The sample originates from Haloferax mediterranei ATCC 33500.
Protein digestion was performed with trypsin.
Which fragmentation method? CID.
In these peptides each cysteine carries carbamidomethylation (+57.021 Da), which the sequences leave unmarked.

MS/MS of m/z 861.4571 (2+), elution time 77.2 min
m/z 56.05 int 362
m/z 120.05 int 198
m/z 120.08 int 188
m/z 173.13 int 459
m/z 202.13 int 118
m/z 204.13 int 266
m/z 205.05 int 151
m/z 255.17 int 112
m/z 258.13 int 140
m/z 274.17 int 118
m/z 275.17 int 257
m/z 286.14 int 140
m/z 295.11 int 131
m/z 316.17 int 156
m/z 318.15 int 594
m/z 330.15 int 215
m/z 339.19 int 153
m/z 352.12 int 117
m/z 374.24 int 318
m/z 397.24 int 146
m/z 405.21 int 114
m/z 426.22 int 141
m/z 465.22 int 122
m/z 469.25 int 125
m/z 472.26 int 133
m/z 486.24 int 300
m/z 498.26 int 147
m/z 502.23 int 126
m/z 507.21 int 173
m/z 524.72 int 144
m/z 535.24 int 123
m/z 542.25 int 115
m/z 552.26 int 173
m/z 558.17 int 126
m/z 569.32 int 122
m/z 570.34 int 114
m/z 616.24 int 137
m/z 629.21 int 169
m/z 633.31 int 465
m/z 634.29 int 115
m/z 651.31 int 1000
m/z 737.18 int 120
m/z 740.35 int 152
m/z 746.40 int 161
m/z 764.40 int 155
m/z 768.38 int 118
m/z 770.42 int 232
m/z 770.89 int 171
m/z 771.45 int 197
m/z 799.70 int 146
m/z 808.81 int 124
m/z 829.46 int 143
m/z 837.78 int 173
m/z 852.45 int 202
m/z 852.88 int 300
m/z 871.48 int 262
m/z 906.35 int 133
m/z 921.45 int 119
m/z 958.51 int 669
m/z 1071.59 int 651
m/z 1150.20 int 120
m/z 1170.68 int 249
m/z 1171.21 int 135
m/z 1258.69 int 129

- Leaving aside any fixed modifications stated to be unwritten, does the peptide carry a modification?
  Yes. To report: oxidation on M3.

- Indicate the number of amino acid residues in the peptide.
  Its length is 17 residues.

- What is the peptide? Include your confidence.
  1. LGM[+15.9949]FSVISTPAVEVAGK	99%

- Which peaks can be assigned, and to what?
  b6 651.31, y10 958.51, y11 1071.59, b3 318.15, b6-H2O 633.31, y4 374.24, y9 871.48, y3 275.17, y12 1170.68, precursor-H2O²⁺ 852.45, immonium F 120.08, b5 552.26, b7-H2O 746.40, b7 764.40, precursor-CH4SO²⁺ 829.46, b4 465.22

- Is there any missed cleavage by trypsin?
  It has none.

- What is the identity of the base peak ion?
  The peak at m/z 651.31 is assigned to b6, which represents the first 6 residues (LGMFSV), charge 1+.

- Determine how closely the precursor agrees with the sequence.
  Calculated m/z: 861.4608; error: -4.2 ppm.

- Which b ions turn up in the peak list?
  b3, b4, b5, b6 and b7.